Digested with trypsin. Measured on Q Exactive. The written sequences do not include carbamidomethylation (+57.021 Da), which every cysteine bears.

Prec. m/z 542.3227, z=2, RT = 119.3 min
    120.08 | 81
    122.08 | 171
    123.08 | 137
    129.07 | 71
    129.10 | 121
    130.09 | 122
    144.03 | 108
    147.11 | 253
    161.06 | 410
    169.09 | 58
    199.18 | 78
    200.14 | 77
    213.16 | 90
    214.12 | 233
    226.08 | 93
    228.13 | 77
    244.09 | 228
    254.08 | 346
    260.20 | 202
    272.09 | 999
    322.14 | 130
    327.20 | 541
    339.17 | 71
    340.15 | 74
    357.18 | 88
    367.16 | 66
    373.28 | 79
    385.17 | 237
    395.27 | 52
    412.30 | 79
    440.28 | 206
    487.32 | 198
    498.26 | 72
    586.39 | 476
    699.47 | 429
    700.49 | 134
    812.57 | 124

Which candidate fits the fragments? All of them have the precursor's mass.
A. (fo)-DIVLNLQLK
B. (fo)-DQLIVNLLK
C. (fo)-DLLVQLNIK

(B)
Ion types: b and y; matched: 3 for A, 11 for B and 4 for C.

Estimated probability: 85%
Fragment matches: 129.10 is y1-H2O, 130.09 is y1-NH3, 144.03 is b1, 147.11 is y1, 200.14 is int. NL-CO, 213.16 is int. IV, 214.12 is int. VN, 228.13 is int. NL, 244.09 is a2, 254.08 is b2-H2O, 260.20 is y2, 272.09 is b2, 327.20 is int. IVN, 357.18 is a3, 367.16 is b3-H2O, 373.28 is y3, 385.17 is b3, 440.28 is int. LIVN, 487.32 is y4, 498.26 is b4, 586.39 is y5, 699.47 is y6, 812.57 is y7